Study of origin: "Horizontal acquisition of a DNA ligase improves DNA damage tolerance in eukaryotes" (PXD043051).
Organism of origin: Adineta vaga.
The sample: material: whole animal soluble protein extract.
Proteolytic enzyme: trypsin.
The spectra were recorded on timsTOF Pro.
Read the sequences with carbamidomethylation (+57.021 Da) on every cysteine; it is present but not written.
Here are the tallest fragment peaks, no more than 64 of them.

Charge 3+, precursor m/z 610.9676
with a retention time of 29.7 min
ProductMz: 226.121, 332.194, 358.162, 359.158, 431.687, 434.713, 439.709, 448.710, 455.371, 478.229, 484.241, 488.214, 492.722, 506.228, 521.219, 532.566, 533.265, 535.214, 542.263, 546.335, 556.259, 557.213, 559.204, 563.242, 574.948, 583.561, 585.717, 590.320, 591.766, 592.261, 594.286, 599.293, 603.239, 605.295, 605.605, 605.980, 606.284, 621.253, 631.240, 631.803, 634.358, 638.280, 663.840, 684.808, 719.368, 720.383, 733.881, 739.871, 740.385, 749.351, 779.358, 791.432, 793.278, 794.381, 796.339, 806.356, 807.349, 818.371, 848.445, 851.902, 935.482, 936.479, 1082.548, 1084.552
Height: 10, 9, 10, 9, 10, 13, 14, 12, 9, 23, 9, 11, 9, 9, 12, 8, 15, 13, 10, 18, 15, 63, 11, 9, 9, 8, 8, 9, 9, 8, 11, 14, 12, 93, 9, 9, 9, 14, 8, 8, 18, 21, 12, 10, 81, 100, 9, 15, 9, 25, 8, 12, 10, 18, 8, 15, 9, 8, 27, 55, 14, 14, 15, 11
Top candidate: KDFDDKFSGSASTIQGK
Confidence: 95%
Modified residues: none
Molecular formula: C79H123N21O29
Share of listed intensity explained: 40%
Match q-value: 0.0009
Order taken from the database: F3-D4, S10-S12, T13-I14, Q15-K17
Peak annotations:
605.295 → p-NH3+++
851.902 → y16++
848.445 → y9+
749.351 → b6+
478.229 → a4+
794.381 → y15++
546.335 → y5+
1082.548 → y11+
533.265 → y11-NH3++
936.479 → y10+ 13C
439.709 → b7-H2O++
935.482 → y10+
621.253 → b5+
791.432 → y8+
448.710 → b7++
603.239 → b5-H2O+
488.214 → b4-H2O+
684.808 → b13-H2O++
226.121 → b2-H2O+
506.228 → b4+
359.158 → internal-DDK
332.194 → y3+